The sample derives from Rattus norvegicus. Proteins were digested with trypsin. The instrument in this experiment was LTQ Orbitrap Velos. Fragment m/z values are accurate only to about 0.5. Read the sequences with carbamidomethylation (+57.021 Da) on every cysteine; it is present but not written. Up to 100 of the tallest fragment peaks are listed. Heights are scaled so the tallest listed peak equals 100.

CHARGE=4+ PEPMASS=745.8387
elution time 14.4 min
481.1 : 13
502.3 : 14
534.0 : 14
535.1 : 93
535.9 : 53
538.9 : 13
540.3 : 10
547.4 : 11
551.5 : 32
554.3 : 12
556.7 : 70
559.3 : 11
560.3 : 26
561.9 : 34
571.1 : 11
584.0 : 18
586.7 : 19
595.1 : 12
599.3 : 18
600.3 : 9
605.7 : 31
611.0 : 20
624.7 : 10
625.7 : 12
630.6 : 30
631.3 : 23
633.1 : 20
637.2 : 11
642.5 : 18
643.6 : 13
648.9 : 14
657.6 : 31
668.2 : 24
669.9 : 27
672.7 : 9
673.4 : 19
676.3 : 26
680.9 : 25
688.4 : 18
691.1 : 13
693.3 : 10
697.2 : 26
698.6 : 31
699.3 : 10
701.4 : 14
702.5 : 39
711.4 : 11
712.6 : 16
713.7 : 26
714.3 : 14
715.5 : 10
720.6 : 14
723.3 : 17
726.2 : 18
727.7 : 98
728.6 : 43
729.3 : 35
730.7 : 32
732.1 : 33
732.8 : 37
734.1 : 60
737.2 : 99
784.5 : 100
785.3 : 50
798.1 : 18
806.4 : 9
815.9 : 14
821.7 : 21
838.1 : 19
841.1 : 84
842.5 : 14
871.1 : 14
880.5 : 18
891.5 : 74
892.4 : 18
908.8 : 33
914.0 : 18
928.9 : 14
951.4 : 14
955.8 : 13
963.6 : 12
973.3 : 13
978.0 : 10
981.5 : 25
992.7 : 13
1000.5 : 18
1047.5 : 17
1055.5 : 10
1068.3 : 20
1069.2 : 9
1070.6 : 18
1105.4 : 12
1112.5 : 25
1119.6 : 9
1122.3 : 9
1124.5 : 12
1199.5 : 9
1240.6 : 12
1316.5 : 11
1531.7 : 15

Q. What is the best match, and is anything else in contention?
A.
1. IKVENEENDQTLSEPGESSKEENCSK	99%

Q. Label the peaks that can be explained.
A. 637.2 y5; 981.5 y8; 1068.3 y9; 784.5 y14++; 841.1 y15++; 891.5 y16++; 842.5 b7; 1000.5 b18++; 1199.5 b10 or y21++; 1069.2 y9 iso1

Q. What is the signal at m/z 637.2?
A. The ion observed at m/z 637.2 is y5. It represents the last 5 residues (ENCSK), charge 1+.